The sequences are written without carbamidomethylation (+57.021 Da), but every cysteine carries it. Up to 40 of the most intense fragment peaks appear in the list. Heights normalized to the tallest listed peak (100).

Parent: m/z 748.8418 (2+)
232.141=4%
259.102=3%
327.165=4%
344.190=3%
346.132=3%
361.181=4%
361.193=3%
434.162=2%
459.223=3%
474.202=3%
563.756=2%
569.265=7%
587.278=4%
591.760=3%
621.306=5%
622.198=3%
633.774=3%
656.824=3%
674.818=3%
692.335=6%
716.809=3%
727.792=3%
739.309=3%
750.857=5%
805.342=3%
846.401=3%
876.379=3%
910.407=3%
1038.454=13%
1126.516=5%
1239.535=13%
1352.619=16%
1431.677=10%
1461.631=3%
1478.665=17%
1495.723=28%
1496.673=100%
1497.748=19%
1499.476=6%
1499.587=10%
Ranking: {"SGLGGSGAW[Dioxidation]AM[Oxidation]LEGR": "strong"}
Elemental formula: C61H97N19O23S
Mass error: -2.3 ppm
Matched intensity: 55%
Bond coverage: 9 of 14
Source protein: Cytidyltransferase-related domain protein (Amuc_1591, B2ULM4)
Location: 187-201
Protein's organism: Akkermansia muciniphila
Precursor neutral mass: 1495.669 Da
Residues the ladder does not order: S1-G2, G5-S6, G7-A8, M11-L12, G14-R15
Fragment assignments:
* 232.141 = y2
* 361.181 = y3
* 692.335 = y6
* 910.407 = y7
* 1038.454 = y9
* 591.760 = y11 2+
* 1239.535 = y12
* 1352.619 = y13
* 587.278 = b8
* 805.342 = b9
* 876.379 = b10
* 846.401 = y7-CH4SO
* 569.265 = b8-H2O
* 1496.673 = p
* 259.102 = int(GGSG)
* 434.162 = int(SGAW[Dioxidation])

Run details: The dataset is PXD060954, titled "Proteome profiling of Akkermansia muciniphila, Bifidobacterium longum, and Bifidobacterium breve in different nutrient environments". Sample organism: Akkermansia muciniphila ATCC BAA-835. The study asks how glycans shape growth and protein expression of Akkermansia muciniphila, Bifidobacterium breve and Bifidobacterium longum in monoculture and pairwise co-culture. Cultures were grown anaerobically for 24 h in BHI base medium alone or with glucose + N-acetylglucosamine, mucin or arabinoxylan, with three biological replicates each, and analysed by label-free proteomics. The peptides come from proteins digested with trypsin. Tandem mass spectra were obtained on timsTOF Pro.